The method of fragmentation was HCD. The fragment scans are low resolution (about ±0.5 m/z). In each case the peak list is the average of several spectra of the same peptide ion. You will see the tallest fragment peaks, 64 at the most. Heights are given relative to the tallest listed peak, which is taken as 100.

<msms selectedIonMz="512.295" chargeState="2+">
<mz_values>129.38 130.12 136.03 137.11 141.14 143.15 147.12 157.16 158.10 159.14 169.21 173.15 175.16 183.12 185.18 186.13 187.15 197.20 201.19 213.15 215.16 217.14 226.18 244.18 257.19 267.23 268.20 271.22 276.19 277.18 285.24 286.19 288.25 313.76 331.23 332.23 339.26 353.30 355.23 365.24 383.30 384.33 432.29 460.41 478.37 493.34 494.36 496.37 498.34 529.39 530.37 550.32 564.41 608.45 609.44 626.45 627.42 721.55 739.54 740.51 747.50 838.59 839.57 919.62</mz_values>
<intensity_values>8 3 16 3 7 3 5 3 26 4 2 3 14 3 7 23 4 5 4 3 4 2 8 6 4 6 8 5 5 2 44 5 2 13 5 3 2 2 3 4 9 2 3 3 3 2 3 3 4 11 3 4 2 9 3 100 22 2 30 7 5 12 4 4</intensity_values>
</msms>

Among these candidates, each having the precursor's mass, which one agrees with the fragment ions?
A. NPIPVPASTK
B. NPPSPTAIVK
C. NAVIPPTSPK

The answer is C. Number of matched b and y ions: 1 for A, 2 for B and 11 for C.

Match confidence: 99%
Matched peaks: [(130.12, "y1-NH3"), (147.12, "y1"), (158.10, "a2"), (169.21, "b2-NH3"), (186.13, "b2"), (226.18, "y2-H2O"), (244.18, "y2"), (257.19, "a3"), (267.23, "b3-H2O"), (268.20, "b3-NH3"), (285.24, "b3"), (313.76, "y6++"), (331.23, "y3"), (432.29, "y4"), (478.37, "b5-NH3"), (529.39, "y5"), (530.37, "y5 M+1"), (564.41, "a6"), (608.45, "y6-H2O"), (626.45, "y6"), (627.42, "y6 M+1"), (721.55, "y7-H2O"), (739.54, "y7"), (740.51, "y7 M+1"), (838.59, "y8"), (839.57, "y8 M+1")]